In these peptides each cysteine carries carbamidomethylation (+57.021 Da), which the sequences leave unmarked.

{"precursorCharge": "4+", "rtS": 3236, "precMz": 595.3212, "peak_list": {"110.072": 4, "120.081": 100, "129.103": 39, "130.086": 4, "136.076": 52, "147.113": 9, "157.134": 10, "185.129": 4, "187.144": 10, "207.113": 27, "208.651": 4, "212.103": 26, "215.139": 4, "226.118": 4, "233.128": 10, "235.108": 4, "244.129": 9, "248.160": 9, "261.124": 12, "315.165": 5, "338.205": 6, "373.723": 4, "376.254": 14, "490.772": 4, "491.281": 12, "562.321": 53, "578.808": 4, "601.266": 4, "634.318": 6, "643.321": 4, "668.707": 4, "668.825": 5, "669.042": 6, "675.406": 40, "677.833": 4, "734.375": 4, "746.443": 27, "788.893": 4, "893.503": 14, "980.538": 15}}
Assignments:
147.113 y1
248.160 y2
376.254 y3
491.281 y4
562.321 y5
675.406 y6
338.205 y6++
746.443 y7
373.723 y7++
893.503 y8
980.538 y9
490.772 y9++
668.707 y19+++
261.124 b2
601.266 b5
643.321 b12++
129.103 y1-H2O
130.086 y1-NH3
634.318 b12-H2O++
734.375 b14-H2O++
233.128 a2
157.134 internal-AL-CO
185.129 internal-AL
187.144 internal-LT-CO
207.113 internal-SF-CO
212.103 internal-PN
215.139 internal-LT
235.108 internal-SF
244.129 internal-DK
315.165 internal-EGK
120.081 F immonium
136.076 Y immonium
669.042 y19+++ 13C
Putative IDs:
  YPNPEEGKGVLTLSFALADKTK (almost certain)
Molecular formula: C108H172N26O34 | Calculated mass: 2377.2529 Da | Precursor mass error: +1.2 ppm | Matched intensity: 95% | Protein: Phosphopentomutase (PGM2, Q96G03) | Protein positions: 293-314 | Neutral mass: 2377.256 Da | Residues the ladder does not order: Y1-P2, P4-E5, E6-T12

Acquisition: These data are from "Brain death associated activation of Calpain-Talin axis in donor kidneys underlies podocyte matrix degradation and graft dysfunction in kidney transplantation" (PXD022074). Biological source: Homo sapiens. Recorded for this sample: run type: fraction series; material: kidney cortex biopsy, pooled; fraction: gel slice 11. The sample was digested using trypsin. The experiment used Q Exactive HF as its mass spectrometer.